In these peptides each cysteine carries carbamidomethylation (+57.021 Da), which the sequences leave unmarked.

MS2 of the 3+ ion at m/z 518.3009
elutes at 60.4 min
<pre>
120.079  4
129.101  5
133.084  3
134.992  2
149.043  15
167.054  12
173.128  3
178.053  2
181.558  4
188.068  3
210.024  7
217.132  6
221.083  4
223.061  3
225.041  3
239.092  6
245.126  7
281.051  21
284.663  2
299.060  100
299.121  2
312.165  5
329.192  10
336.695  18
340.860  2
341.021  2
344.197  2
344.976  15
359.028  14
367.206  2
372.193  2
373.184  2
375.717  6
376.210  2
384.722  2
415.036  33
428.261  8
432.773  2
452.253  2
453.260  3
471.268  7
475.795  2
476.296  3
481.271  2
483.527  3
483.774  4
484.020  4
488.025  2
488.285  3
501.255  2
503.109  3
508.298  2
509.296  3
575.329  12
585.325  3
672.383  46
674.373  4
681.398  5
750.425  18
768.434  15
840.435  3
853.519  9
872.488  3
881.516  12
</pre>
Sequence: RLNSPLSLPFVPGR
Probability: 99%
Mods: none
Calculated monoisotopic mass: 1551.8885 Da
Mass error: -4.9 ppm
Backbone bonds with an ion: 8 of 13
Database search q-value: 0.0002
Source protein: Opiorphin prepropeptide (OPRPN, Q99935)
Position in protein: 56-69
Measured neutral mass: 1551.881 Da
Order not shown by the fragments: R1-S4, P12-R14
Annotated peaks:
672.383 y6
336.695 y6^2
750.425 b7-H2O
768.434 b7
881.516 b8
575.329 y5
329.192 y3
853.519 a8
428.261 y4
471.268 b4
375.717 b7-H2O^2
681.398 b6
312.165 y3-NH3
120.079 immonium F
872.488 y8
453.260 b4-H2O
344.197 internal-PFV
367.206 b3-NH3
376.210 b7-NH3^2
384.722 b7^2
481.271 b9-NH3^2
284.663 b5^2

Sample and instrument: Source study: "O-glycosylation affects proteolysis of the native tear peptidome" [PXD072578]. Sample origin: Homo sapiens. Conditions of this sample: material: tear fluid; extract: endogenous peptides (10 kDa filtrate). The workflow contained no protease digestion step. MS2 spectra: HCD, acquired on Orbitrap Eclipse.